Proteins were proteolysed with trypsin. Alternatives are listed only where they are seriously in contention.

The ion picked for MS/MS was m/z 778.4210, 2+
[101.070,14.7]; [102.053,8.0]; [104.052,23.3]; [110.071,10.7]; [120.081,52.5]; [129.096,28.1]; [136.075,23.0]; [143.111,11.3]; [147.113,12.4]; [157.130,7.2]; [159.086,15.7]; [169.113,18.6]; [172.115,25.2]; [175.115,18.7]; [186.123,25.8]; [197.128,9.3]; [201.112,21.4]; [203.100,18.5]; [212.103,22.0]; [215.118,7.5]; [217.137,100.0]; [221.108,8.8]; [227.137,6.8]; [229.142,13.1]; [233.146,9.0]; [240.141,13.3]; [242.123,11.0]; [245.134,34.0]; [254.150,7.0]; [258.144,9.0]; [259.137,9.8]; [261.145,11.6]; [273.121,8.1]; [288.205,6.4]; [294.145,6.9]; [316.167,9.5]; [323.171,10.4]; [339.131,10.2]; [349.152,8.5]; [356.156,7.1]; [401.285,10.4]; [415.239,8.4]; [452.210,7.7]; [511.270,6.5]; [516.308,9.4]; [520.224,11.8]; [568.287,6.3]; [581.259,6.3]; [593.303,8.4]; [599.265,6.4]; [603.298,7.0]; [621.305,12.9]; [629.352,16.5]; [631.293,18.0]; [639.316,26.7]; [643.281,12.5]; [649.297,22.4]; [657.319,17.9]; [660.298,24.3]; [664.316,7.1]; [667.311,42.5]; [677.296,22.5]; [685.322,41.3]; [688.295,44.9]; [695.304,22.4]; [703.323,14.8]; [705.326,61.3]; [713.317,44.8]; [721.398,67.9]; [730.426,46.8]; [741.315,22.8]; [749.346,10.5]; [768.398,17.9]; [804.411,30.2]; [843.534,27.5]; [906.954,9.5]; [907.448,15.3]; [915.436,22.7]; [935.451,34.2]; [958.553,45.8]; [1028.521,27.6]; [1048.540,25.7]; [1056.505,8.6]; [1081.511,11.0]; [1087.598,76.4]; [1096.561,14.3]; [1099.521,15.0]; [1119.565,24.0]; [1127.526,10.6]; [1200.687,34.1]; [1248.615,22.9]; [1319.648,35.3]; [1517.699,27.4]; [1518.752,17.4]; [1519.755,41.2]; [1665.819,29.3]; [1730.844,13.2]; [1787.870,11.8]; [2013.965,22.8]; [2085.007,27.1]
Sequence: NPGSLEDLTLDILR [0.99]
Mods: none | Calculated monoisotopic mass: 1554.8253 Da | Cleavages seen: 9 of 13 | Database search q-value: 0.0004
Labelled peaks:
| m/z | ion |
|---|---|
| 212.103 | b2 |
| 288.205 | y2 |
| 339.131 | b4-NH3 |
| 356.156 | b4 |
| 401.285 | y3 |
| 452.210 | b5-NH3 |
| 516.308 | y4 |
| 581.259 | b6-NH3 |
| 695.304 | b7-H2O |
| 713.317 | b7 |
| 721.398 | y13++ |
| 843.534 | y7 |
| 958.553 | y8 |
| 1087.598 | y9 |
| 1200.687 | y10 |
Another precursor seems to contribute: MLASNFFAQAEALMVGKDEEK (3+, m/z 777.05): y1 147.113, b2 245.134, b3 316.167, y4 520.224, b6 664.316, y7 804.411, y8 935.451, y9 1048.540, b10 1081.511, y10 1119.565, y11 1248.615, y12 1319.648, y14 1518.752, y15 1665.819, y18 2013.965, y19 2085.007